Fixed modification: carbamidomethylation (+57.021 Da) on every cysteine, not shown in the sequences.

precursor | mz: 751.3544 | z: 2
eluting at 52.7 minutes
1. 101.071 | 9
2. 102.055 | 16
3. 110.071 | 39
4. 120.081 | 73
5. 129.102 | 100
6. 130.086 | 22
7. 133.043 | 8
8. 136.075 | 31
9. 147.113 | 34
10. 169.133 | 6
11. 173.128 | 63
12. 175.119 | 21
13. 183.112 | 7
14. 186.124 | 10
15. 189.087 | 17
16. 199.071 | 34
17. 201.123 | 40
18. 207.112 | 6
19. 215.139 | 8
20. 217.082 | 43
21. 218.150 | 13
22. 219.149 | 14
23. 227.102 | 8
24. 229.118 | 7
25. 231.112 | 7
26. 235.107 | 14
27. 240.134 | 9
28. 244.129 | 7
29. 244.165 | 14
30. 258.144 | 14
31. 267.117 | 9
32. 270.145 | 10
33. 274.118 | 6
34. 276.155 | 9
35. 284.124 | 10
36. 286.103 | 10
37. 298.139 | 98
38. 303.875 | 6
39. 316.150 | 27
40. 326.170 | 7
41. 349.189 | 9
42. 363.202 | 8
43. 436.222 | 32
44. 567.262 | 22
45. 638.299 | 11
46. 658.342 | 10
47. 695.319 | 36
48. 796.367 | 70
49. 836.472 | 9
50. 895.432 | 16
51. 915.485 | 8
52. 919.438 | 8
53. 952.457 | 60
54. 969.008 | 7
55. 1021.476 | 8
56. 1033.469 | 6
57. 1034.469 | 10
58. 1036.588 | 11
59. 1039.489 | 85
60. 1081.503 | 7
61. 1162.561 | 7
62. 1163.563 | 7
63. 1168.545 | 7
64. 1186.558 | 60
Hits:
#1 DTVFSGVTGAMSMAK, probability 0.99
PTMs: none | Formula: C63H104N16O22S2 | Explained intensity: 69% | Backbone bonds with an ion: 13 of 14 | Protein's organism: Homo sapiens
Peaks accounted for: y1 = 147.113 | y2 = 218.150 | y3 = 349.189 | y4 = 436.222 | y5 = 567.262 | y6 = 638.299 | y7 = 695.319 | y8 = 796.367 | y9 = 895.432 | y10 = 952.457 | y11 = 1039.489 | y12 = 1186.558 | b2 = 217.082 | b3 = 316.150 | y1-18 = 129.102 | y1-17 = 130.086 | y2-17 = 201.123 | y11-18 = 1021.476 | y12-18 = 1168.545 | b2-18 = 199.071 | b3-18 = 298.139 | a2 = 189.087 | int(FS-28) = 207.112 | int(FS) = 235.107 | int(GVT-18) = 240.134 | int(SGV) = 244.129 | int(GVT) = 258.144 | imm(F) = 120.081

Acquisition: Material from Homo sapiens was analysed. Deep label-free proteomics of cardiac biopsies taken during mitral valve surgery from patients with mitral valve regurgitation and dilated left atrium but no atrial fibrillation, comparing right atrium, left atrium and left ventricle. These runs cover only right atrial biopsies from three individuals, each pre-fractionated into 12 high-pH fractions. Sample conditions: material: right atrium biopsy; clinical group: mitral valve regurgitation; fraction: 4. Protease: trypsin. The mass spectrometer used was Q Exactive, with HCD as the fragmentation method.